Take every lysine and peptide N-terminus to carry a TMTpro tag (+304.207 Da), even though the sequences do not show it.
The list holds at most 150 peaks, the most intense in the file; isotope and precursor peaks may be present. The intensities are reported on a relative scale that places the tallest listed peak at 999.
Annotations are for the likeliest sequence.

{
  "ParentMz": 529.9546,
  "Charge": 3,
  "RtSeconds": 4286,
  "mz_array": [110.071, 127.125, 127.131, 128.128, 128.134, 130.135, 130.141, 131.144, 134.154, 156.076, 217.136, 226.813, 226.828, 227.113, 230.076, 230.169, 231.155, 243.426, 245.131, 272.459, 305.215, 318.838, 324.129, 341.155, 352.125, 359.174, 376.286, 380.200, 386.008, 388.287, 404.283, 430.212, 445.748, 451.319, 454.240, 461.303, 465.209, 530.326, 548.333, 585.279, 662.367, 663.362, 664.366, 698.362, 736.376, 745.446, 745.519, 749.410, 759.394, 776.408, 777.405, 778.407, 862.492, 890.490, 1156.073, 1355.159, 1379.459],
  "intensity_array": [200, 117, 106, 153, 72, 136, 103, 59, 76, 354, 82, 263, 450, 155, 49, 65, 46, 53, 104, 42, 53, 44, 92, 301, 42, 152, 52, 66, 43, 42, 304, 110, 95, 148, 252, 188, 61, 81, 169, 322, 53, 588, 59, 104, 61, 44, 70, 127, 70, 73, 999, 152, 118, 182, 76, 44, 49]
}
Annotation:
y1 156.076
y2 227.113
y3 341.155
y4 454.240
y5 585.279
y6 698.362
b1 404.283
b2 461.303
b3 548.333
b4 663.362
b5 777.405
b6 890.490
y3-NH3 324.129
b5-H2O 759.394
a1 376.286
a5 749.410
a6 862.492
internal LM-CO 217.136
internal DN 230.076
internal LM 245.131
internal MIN 359.174
internal MINA 430.212
imm H 110.071
tag ion 305.215
reporter ion 127.125
reporter ion 127.131
reporter ion 128.128
reporter ion 128.134
reporter ion 130.135
reporter ion 130.141
reporter ion 131.144
reporter ion 134.154
b4 iso1 664.366
b5 iso1 778.407
Match: VGSDNLLMINAH
Est. probability: 99%
Modifications: only the fixed ones
Formula: C62[13C]7H115N17[15N]2O21S
Precursor error: +0.5 ppm
Share of listed intensity explained: 75%
Backbone bonds with an ion: 11 of 11
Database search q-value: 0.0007

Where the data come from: The protease used was trypsin. The spectra were recorded on Orbitrap Fusion Lumos.